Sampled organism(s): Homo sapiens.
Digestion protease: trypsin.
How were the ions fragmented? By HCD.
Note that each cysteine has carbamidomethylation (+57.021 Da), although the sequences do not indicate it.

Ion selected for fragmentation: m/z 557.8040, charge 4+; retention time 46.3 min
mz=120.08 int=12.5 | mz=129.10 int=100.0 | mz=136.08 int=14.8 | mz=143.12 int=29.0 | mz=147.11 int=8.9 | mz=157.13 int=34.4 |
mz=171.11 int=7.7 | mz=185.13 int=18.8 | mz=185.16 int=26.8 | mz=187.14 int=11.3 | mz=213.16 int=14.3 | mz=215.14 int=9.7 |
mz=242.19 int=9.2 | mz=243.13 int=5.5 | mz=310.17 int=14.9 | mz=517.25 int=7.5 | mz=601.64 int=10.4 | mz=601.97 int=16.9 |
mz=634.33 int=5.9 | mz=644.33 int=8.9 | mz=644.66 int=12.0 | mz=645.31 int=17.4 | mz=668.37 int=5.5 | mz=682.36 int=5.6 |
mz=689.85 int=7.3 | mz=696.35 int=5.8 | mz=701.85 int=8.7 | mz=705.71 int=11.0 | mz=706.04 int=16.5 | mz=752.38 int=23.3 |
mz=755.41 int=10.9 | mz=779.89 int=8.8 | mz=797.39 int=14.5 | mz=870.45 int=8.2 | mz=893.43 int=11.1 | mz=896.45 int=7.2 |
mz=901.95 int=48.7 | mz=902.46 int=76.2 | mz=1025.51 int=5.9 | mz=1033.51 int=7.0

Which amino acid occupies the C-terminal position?
The residue is lysine (K).

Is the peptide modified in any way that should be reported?
No, nothing to report.

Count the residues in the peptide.
18 residues in total.

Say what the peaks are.
147.11	y1
310.17	y2
696.35	y5
1025.51	y8
634.33	y10^2
779.89	y12^2
901.95	y14^2
601.64	y14^3
644.33	y15^3
705.71	y17^3
185.13	b2
129.10	y1-H2O
689.85	y11-NH3^2
893.43	y14-NH3^2
157.13	a2
120.08	immonium F
136.08	immonium Y
601.97	y14^3 iso1
644.66	y15^3 iso1
706.04	y17^3 iso1
902.46	y14^2 iso1

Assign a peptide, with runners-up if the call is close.
1) LAIKPFYQNKDITKEEYK	99%

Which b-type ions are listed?
b2.

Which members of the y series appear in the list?
y1, y2, y5, y8, y10, y12, y14, y15 and y17.

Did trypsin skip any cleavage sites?
The count is 2, after K10 and K14.

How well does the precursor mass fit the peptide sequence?
By calculation the m/z is 557.8045, which means an error of -0.9 ppm.